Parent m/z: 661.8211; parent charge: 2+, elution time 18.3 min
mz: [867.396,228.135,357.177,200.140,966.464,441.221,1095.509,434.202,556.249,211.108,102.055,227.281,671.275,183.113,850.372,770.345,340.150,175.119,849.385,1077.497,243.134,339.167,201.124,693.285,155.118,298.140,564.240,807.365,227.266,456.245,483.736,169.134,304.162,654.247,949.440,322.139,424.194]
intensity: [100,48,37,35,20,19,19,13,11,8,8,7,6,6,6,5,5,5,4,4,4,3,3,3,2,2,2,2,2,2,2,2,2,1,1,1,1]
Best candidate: NLEVPVDDHER
Conf.: 99%
PTMs: none
Calculated mass: 1321.6262 Da
Mass error: +1.1 ppm
Share of listed intensity explained: 93%
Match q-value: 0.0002
Measured neutral mass: 1321.628 Da
Termini: one end was not made by the enzyme
Residues the ladder does not order: N1-L2
Assignments: 102.055 imm. E, 175.119 y1, 200.140 a2, 211.108 b2-NH3, 228.135 b2, 243.134 int LE, 304.162 y2, 339.167 b3-H2O, 340.150 b3-NH3, 357.177 b3, 424.194 y3-NH3, 434.202 y7^2, 441.221 y3, 456.245 b4, 483.736 y8^2, 556.249 y4, 564.240 int PVDDH, 654.247 y5-NH3, 671.275 y5, 693.285 int PVDDHE, 770.345 y6, 849.385 y7-H2O, 850.372 y7-NH3, 867.396 y7, 949.440 y8-NH3, 966.464 y8, 1077.497 y9-H2O, 1095.509 y9

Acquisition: Proteins were digested with trypsin. Fragmentation technique: HCD.